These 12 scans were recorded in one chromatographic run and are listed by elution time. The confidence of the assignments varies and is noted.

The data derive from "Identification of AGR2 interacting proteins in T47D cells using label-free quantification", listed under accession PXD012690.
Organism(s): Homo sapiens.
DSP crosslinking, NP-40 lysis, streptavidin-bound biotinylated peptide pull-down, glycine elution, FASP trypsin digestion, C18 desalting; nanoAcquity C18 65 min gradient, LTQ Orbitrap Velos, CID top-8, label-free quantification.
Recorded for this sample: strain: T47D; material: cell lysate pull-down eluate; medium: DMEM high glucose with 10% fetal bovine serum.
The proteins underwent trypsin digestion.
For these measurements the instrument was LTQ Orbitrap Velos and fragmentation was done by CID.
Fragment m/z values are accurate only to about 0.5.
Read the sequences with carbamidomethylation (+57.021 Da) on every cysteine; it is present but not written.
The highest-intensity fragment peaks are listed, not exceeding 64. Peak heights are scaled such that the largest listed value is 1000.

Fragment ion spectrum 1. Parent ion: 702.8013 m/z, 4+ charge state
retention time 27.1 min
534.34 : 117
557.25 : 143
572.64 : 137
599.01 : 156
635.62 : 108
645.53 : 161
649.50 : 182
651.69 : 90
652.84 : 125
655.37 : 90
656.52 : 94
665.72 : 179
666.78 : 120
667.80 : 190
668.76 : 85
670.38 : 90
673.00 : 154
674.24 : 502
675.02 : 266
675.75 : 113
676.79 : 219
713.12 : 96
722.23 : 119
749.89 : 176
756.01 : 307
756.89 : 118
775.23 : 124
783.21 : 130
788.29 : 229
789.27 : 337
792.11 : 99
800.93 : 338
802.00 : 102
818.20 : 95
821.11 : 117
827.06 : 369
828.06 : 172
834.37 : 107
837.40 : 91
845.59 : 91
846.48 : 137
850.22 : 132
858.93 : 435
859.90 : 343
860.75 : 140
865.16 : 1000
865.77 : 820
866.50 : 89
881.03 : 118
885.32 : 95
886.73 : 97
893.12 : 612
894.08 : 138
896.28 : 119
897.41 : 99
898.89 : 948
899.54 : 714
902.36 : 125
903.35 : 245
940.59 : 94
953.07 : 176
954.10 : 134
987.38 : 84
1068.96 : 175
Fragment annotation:
557.25: y5
656.52: y12(2+)
674.24: b16(3+)
756.01: y19(3+)
788.29: y8
789.27: b20(3+)
800.93: y14(2+)
827.06: y21(3+)
834.37: b7
865.16: y22(3+)
898.89: y23(3+)
903.35: y9
953.07: b15(2+)
987.38: y17(2+)
1068.96: y18(2+)
Likeliest peptide: ITDNVKYEEDCEDRHDGSSNGNPR isolated at M+1 (confidence 45%); ITDN(+0.98)VKYEEDCEDRHDGSSNGNPR (confidence 35%); another sequence or form (confidence 20%)

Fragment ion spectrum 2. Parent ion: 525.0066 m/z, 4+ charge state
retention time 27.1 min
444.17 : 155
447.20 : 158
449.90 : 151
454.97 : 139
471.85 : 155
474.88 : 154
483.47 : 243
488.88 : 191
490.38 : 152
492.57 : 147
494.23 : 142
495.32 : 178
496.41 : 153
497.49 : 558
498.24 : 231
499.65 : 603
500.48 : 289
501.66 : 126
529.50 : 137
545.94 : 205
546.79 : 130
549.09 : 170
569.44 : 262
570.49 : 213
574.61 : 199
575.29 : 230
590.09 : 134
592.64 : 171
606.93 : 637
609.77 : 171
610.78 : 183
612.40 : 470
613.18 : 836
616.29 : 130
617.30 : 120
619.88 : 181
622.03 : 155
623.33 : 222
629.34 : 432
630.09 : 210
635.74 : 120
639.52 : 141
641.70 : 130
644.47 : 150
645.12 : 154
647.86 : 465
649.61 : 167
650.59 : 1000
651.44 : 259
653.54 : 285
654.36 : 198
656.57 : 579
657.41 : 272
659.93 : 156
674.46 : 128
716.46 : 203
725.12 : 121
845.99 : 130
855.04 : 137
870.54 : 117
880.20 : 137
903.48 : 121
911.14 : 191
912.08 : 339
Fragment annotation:
447.20: y4
613.18: y11(2+)
656.57: y12(2+)
870.54: y16(2+)
Likeliest peptide: LENARLSSEM(+15.99)NTSTVNSAR isolated at M+1 (confidence 30%); another sequence or form (confidence 70%)

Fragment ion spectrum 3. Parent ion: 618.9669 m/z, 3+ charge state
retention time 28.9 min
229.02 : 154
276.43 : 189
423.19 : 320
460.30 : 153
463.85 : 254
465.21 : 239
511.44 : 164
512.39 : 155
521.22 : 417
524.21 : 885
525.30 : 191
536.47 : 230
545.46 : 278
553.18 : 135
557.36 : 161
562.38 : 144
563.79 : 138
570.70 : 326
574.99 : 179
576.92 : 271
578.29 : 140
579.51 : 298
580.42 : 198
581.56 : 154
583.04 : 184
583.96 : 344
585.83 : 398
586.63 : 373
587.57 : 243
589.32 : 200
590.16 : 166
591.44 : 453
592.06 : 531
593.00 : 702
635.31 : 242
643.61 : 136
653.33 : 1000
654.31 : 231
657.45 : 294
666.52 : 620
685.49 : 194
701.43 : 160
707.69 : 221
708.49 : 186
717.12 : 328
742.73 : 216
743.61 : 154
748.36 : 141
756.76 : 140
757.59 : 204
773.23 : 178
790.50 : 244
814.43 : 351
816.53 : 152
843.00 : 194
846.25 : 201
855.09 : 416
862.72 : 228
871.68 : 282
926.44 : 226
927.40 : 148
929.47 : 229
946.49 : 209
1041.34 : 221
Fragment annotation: no ion series assigned
Likeliest peptide: no peptide assigned

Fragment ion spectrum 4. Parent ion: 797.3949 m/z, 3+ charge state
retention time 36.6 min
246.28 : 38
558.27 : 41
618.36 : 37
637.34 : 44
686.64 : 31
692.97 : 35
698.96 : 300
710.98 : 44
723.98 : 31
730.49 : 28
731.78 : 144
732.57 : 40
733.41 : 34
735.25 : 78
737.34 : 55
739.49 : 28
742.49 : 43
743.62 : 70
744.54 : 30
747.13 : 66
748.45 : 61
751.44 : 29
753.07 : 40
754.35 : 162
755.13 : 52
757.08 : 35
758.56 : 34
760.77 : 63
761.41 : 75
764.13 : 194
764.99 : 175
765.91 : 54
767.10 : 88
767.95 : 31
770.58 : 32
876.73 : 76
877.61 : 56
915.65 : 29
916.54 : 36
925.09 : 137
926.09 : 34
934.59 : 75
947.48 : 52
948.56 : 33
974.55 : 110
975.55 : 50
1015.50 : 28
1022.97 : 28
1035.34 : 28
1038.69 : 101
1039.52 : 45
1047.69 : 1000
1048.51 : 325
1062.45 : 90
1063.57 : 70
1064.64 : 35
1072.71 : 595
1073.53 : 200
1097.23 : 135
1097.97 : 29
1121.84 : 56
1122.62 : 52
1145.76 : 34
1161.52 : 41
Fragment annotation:
618.36: y5
698.96: y18(3+)
731.78: y13(2+)
947.48: y8
948.56: y8 13C
1015.50: b18(2+)
1047.69: y18(2+)
1062.45: y9
1063.57: y9 13C
1072.71: b19(2+)
1097.23: y19(2+)
1161.52: y10
Likeliest peptide: VPVPEDKYTAQ(+0.98)VDAEEKEDVK (confidence 75%); VPVPEDKYTAQVDAEEKEDVK isolated at M+1 (confidence 20%)
Deamidation and a 13C precursor both add about 1 Da.
Taxon: Homo sapiens

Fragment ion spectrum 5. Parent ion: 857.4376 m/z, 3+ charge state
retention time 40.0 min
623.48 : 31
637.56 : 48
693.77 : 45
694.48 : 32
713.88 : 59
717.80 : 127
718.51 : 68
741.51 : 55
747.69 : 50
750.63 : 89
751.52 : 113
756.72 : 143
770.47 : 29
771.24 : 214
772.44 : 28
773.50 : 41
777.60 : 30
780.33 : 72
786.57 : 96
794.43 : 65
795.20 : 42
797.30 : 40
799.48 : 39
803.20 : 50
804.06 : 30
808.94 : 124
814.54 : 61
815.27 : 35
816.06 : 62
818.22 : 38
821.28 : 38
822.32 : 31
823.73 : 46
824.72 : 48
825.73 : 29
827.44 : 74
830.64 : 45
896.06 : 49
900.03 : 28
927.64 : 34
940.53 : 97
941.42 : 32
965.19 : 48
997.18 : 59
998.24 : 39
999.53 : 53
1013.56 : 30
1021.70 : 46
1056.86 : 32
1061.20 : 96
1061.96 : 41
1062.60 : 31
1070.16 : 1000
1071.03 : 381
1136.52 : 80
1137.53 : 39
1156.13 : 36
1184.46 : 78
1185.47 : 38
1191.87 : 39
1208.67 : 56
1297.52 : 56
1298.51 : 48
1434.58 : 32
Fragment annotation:
693.77: b12(2+)
717.80: y12(2+)
751.52: b13(2+)
756.72: y19(3+)
771.24: b20(3+)
780.33: y7
786.57: y13(2+)
808.94: b21(3+)
940.53: y8
941.42: y8 13C
999.53: b9
1061.20: y18-18(2+)
1070.16: y18(2+)
1136.52: b10
1137.53: b10 13C
1184.46: y10
1185.47: y10 13C
1297.52: y11
1298.51: y11 13C
1434.58: y12
Likeliest peptide: TSN(+0.98)KPLMIIHHLDECPHSQALK (confidence 85%); another sequence or form (confidence 15%)
PTMs: deamidation on N3; Calculated monoisotopic mass: 2569.2781 Da; Precursor error: +5.0 ppm; Share of listed intensity explained: 53%; Cleavages seen: 11 of 21; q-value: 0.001; Taxon: Homo sapiens; Order taken from the database: T1-N3, P5-I9, P16-A20

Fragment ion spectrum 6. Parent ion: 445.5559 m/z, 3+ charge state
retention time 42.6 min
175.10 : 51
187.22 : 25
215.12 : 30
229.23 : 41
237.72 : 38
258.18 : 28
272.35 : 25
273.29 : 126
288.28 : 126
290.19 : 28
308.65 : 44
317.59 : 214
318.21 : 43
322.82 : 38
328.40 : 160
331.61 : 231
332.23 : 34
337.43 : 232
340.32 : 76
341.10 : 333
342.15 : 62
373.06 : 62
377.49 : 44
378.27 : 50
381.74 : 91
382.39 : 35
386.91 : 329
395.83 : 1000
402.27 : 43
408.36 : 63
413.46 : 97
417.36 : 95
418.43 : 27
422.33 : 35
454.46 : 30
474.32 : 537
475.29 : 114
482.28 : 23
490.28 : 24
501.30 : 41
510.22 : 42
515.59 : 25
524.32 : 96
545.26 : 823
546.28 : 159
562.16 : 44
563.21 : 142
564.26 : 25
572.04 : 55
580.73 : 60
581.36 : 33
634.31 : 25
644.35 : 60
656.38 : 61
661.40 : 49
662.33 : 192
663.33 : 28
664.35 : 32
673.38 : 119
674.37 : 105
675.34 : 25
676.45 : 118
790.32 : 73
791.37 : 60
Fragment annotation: no ion series assigned
Likeliest peptide: unknown

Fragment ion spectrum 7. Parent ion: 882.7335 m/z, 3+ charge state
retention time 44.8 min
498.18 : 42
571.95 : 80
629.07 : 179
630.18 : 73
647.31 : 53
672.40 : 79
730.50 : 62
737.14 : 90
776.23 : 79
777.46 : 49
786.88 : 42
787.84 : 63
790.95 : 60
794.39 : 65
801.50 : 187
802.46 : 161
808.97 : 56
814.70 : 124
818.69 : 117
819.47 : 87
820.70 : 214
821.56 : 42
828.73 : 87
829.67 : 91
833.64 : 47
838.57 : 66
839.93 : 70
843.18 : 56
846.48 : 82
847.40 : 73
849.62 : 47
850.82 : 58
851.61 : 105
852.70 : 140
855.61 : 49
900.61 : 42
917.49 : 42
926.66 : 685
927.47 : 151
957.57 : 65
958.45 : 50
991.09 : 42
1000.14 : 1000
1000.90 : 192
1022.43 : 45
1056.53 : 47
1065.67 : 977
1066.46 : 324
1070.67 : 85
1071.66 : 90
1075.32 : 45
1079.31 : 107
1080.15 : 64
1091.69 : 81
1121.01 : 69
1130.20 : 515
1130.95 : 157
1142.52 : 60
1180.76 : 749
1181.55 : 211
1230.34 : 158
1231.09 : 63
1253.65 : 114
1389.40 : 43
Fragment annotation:
498.18: b5-18
571.95: y11(2+)
629.07: y12(2+)
647.31: b6
672.40: y13(2+)
737.14: y14(2+)
776.23: b7-18
794.39: b7
801.50: y15(2+)
820.70: y22(3+)
917.49: y9
926.66: y17(2+)
1000.14: y18(2+)
1065.67: y19(2+)
1091.69: b20(2+)
1130.20: y20(2+)
1142.52: y11
1180.76: y21(2+)
1230.34: y22(2+)
Likeliest peptide: GEVTEMFSYEESNPKDPAAVTESK isolated at M+1 (confidence 85%); another sequence or form (confidence 15%)
PTMs: none; Calculated monoisotopic mass: 2644.1850 Da; Share of listed intensity explained: 58%; Cleavages seen: 13 of 23; Taxon: Homo sapiens; Order taken from the database: G1-E2, S8-Y9, P14-K15, D16-V20, T21-K24

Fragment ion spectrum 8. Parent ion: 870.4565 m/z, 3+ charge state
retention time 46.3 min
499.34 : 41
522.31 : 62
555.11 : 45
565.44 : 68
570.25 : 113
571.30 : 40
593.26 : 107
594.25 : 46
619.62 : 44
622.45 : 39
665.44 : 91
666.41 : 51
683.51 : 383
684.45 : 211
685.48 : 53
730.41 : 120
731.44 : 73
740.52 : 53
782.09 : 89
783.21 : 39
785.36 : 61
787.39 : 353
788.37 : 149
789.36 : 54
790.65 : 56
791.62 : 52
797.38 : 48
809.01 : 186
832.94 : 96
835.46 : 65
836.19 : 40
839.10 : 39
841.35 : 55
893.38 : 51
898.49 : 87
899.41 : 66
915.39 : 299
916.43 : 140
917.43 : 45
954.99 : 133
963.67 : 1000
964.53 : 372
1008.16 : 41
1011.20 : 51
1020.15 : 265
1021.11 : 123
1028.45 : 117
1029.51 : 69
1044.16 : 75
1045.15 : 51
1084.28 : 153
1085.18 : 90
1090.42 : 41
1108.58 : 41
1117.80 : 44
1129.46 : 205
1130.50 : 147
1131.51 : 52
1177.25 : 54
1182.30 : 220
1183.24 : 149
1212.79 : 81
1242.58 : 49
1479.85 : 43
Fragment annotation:
522.31: y4
565.44: y10(2+)
570.25: b6
571.30: b6 13C
593.26: y5
594.25: y5 13C
665.44: b7-18
683.51: b7
684.45: b7 13C
730.41: y6
740.52: b14(2+)
782.09: b15-18(2+)
787.39: y7
788.37: y7 13C
809.01: y22(3+)
893.38: b9
915.39: y8
916.43: y8 13C
963.67: y17(2+)
1020.15: y18(2+)
1028.45: y9
1029.51: y9 13C
1044.16: b20(2+)
1084.28: y19(2+)
1108.58: b11
1117.80: b21(2+)
1129.46: y10
1130.50: y10 13C
1177.25: y21(2+)
1182.30: b22(2+)
1212.79: y22(2+)
1242.58: y11
1479.85: b14
Likeliest peptide: IAAGEKIPLSQEEITLQGHAFEAR isolated at M+1 (confidence 85%); another sequence or form (confidence 15%)
PTMs: none; Calculated monoisotopic mass: 2607.3657 Da; Share of listed intensity explained: 69%; Cleavages seen: 17 of 23; Taxon: Homo sapiens; Order taken from the database: I1-A2, G4-E5, P8-L9, S10-Q11, A23-R24

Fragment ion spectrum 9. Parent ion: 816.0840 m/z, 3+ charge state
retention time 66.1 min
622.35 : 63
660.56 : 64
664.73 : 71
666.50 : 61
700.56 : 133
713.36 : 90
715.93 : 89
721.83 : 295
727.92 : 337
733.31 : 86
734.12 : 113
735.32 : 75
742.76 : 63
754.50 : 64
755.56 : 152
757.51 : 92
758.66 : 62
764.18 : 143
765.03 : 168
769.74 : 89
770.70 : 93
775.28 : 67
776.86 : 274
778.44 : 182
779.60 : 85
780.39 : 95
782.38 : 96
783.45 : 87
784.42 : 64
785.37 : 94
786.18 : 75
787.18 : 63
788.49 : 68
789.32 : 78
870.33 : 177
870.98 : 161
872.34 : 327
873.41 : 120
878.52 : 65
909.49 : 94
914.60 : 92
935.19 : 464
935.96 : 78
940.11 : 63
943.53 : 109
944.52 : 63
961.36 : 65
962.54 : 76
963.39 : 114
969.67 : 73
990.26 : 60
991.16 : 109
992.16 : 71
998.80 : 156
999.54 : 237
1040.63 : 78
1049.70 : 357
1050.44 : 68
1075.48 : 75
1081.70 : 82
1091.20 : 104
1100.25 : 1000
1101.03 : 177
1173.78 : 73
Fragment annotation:
700.56: y13(2+) or y19(3+)
765.03: y14(2+)
775.28: y7
870.98: y16(2+)
872.34: y8
873.41: y8 13C
935.19: y17(2+)
943.53: y9
944.52: y9 13C
999.54: y18(2+)
1049.70: y19(2+)
1100.25: y20(2+)
Likeliest peptide: VFTTQELVQ(+0.98)AFTHAPATLEADR (confidence 45%); VFTTQ(+0.98)ELVQAFTHAPATLEADR (confidence 25%); VFTTQELVQAFTHAPATLEADR isolated at M+1 (confidence 15%)
Taxon: Homo sapiens

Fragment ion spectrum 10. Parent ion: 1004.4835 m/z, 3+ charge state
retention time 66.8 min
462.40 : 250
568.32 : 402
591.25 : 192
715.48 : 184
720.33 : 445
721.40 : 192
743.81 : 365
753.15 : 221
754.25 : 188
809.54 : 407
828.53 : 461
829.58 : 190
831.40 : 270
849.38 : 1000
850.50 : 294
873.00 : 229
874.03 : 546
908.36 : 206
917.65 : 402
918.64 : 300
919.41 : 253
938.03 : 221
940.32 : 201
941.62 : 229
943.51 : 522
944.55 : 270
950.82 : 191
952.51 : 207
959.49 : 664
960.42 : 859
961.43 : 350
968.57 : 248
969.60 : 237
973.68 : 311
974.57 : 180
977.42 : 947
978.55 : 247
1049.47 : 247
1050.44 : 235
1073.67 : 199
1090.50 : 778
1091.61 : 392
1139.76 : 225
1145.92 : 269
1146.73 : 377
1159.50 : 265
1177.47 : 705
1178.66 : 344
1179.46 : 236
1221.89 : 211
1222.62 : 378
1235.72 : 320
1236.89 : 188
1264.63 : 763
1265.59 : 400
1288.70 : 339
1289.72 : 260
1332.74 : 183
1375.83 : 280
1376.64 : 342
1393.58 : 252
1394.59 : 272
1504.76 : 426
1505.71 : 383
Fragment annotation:
568.32: b6
591.25: y5
715.48: b7
720.33: y6
721.40: y6 13C
743.81: b14-18(2+)
753.15: b14(2+)
809.54: b15(2+)
828.53: b8
829.58: b8 13C
831.40: y7-18
849.38: y7
850.50: y7 13C
874.03: b16(2+)
917.65: b17(2+)
943.51: b9
944.55: b9 13C
977.42: y8
978.55: y8 13C
1090.50: y9
1091.61: y9 13C
1145.92: b21(2+)
1159.50: b11 or y10-18
1177.47: y10
1178.66: y10 13C
1221.89: y21(2+)
1264.63: y11
1265.59: y11 13C
1288.70: b12
1289.72: b12 13C
1332.74: b24(2+)
1393.58: y12
1394.59: y12 13C
1504.76: b14
1505.71: b14 13C
Likeliest peptide: VVAGQIFLDSEESELESSIQEEEDSLK isolated at M+1 (confidence 90%)
PTMs: none; Calculated monoisotopic mass: 3009.4190 Da; Share of listed intensity explained: 62%; Cleavages seen: 15 of 26; Taxon: Homo sapiens; Order taken from the database: V1-I6, S10-E12, S13-E14, E23-D24, S25-K27

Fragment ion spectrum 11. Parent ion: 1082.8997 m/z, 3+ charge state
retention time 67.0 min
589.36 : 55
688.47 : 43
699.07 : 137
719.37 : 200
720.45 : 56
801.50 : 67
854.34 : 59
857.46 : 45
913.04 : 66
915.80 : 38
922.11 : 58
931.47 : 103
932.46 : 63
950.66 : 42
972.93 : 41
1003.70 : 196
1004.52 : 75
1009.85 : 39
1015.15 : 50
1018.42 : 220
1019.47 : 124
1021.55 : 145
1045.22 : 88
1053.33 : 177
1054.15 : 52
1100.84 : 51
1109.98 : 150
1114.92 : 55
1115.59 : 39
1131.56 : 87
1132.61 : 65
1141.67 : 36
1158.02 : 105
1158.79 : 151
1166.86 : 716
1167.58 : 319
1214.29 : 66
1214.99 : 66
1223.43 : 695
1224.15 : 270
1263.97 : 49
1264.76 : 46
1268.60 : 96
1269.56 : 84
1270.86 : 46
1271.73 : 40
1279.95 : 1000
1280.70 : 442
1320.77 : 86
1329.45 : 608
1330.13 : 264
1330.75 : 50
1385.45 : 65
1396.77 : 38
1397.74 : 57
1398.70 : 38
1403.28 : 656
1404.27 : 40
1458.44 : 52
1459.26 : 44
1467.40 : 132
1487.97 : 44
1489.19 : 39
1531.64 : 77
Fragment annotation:
589.36: b5
688.47: b6
699.07: y12(2+)
719.37: y6
720.45: y6 13C
801.50: b7
857.46: y15(2+)
922.11: y16(2+)
931.47: y8
932.46: y8 13C
1003.70: y17(2+)
1018.42: y9
1019.47: y9 13C
1021.55: y26(3+)
1045.22: y27(3+)
1053.33: y18(2+)
1109.98: y19(2+)
1131.56: y10
1132.61: y10 13C
1158.02: y20-18(2+)
1158.79: b20(2+)
1166.86: y20(2+)
1223.43: y21(2+)
1268.60: y11
1269.56: y11 13C
1279.95: y22(2+)
1320.77: y23-18(2+)
1329.45: y23(2+)
1396.77: y12
1403.28: y24(2+)
1467.40: y25(2+)
Likeliest peptide: LAEQFVLLN(+0.98)LVYETTDKHLSPDGQYVPR (confidence 50%); LAEQFVLLNLVYETTDKHLSPDGQ(+0.98)YVPR (confidence 35%); another sequence or form (confidence 15%)
The site of the modification is ambiguous.
Taxon: Homo sapiens

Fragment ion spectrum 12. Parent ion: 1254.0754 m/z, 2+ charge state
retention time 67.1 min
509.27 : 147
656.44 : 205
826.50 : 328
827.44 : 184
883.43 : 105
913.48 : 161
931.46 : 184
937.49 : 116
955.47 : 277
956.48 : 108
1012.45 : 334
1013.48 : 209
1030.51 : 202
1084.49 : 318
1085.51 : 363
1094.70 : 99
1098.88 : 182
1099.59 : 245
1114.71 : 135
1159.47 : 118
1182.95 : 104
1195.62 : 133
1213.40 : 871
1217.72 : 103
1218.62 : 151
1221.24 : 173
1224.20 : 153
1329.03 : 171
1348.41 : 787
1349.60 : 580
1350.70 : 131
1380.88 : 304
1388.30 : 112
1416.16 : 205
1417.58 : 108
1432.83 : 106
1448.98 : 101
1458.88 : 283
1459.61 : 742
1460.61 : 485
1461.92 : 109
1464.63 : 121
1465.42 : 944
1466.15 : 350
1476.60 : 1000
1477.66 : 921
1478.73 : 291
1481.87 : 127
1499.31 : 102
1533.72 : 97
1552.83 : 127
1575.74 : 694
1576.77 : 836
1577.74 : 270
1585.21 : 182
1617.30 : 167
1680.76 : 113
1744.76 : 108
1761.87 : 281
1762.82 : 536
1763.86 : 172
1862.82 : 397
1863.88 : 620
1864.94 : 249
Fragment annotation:
509.27: y4
656.44: y5
826.50: y7
827.44: y7 13C
913.48: b8-18
931.46: b8
937.49: y8-18
955.47: y8
956.48: y8 13C
1012.45: b9-18
1013.48: b9-18 13C
1030.51: b9
1084.49: y9
1159.47: b10
1477.66: y12
1478.73: y12 13C
1576.77: y13
1577.74: y13 13C
1744.76: y14-18
1762.82: y14
1763.86: y14 13C
1863.88: y15
1864.94: y15 13C
Likeliest peptide: GWGDDITWVQ(+0.98)TYEEGLFYAQK (confidence 75%); GWGDDITWVQTYEEGLFYAQK isolated at M+1 (confidence 15%)
Deamidation and a 13C precursor both add about 1 Da.
Taxon: Homo sapiens